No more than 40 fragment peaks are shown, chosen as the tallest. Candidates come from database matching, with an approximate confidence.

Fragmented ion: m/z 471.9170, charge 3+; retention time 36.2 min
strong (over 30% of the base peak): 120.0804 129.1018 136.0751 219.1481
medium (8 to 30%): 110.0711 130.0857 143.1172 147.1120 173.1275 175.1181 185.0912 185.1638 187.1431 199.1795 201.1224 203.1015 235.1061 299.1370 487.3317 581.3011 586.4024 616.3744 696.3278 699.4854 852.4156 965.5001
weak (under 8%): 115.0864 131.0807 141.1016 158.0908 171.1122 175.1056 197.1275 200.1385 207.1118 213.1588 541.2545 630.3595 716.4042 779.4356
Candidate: FVTTIGVDYRDK (probable, 90%)
PTMs: none
Precursor error: -0.6 ppm
Bond coverage: 5 of 11
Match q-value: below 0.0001
Protein's organism: Phaeodactylum tricornutum
Fragment ions: y1 (147.1120), y4 (581.3011), y5 (696.3278), y7 (852.4156), y8 (965.5001), y1-H2O (129.1018), y1-NH3 (130.0857), a2 (219.1481), internal IG-CO (143.1172), internal IG (171.1122), internal VT-CO (173.1275), internal TT-CO (175.1056), internal TT-H2O (185.0912), internal VT (201.1224), internal TT (203.1015), immonium F (120.0804), immonium Y (136.0751)

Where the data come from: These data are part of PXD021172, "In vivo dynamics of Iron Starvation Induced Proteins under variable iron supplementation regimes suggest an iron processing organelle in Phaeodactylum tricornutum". Organism(s): Phaeodactylum tricornutum. Proteolysis: trypsin. Mass spectrometer used: Q Exactive Plus.